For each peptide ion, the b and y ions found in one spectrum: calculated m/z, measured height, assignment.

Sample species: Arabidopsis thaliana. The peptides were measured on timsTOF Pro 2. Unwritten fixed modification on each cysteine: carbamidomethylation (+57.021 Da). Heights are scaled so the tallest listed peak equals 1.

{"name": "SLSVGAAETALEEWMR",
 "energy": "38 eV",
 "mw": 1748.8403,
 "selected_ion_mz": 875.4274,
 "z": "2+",
 "mz": [750.324, 621.281, 1129.573, 1035.493, 1164.535, 1235.573, 934.445, 1363.631, 1000.531, 863.408],
 "rel_int": [1.00, 0.81, 0.81, 0.64, 0.54, 0.50, 0.48, 0.46, 0.29, 0.23],
 "ann": ["y5+", "y4+", "b12+", "y8+", "y9+", "y10+", "y7+", "y12+", "b11+", "y6+"]}

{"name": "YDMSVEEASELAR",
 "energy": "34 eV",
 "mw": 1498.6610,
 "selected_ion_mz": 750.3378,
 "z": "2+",
 "mz": [646.352, 775.394, 904.437, 1090.537, 279.098, 925.361, 1003.505],
 "rel_int": [1.00, 0.98, 0.97, 0.82, 0.81, 0.57, 0.57],
 "ann": ["y6+", "y7+", "y8+", "y10+", "b2+", "b8+", "y9+"]}

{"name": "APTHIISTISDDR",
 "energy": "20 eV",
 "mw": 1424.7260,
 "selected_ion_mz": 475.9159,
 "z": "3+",
 "mz": [492.205, 677.852, 407.204, 578.801, 290.146, 934.536, 793.369, 520.288, 720.404, 605.289, 821.452, 405.173, 633.372],
 "rel_int": [1.00, 0.96, 0.84, 0.81, 0.77, 0.71, 0.69, 0.63, 0.47, 0.39, 0.30, 0.28, 0.28],
 "ann": ["y4+", "y12++", "b4+", "y10++", "y2+", "b9+", "y7+", "b5+", "b7+", "y5+", "b8+", "y3+", "b6+"]}